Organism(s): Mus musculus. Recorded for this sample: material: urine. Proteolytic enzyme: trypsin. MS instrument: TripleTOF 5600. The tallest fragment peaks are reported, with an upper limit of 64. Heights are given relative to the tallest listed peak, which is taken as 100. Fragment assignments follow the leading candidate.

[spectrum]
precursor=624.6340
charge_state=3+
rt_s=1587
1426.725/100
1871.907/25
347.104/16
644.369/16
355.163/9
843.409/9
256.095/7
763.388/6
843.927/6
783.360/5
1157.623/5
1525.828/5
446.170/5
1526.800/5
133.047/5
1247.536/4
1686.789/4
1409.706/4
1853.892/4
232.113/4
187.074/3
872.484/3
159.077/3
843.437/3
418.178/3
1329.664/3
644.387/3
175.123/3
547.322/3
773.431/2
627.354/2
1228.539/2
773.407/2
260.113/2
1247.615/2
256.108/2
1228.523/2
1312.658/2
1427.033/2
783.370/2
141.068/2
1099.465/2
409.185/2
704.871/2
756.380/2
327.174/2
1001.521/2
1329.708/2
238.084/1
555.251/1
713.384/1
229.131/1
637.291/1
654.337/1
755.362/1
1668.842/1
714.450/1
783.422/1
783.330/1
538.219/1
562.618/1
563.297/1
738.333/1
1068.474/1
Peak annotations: y13 at 1426.725 | b3 at 347.104 | y6 at 644.369 | y15^2 at 843.409 | y14^2 at 763.388 | y10 at 1157.623 | b4 at 446.170 | y13-NH3 at 1409.706 | b2 at 187.074 | y8 at 872.484 | a2 at 159.077 | y12 at 1329.664 | y5 at 547.322 | y6-NH3 at 627.354 | y7 at 773.407 | b11 at 1228.523 | y12-NH3 at 1312.658 | b10 at 1099.465 | y13-H2O^2 at 704.871 | y7-NH3 at 756.380 | y9 at 1001.521 | internal PGDRE at 555.251 | y2-NH3 at 229.131
Hits: {"GEC[+57.0215]VPGDREVEPTSIAR": 0.99}
Molecular formula: C76H126N24O29S
Intensity explained: 60%
Bond coverage: 10 of 16
Protein's organism: Mus musculus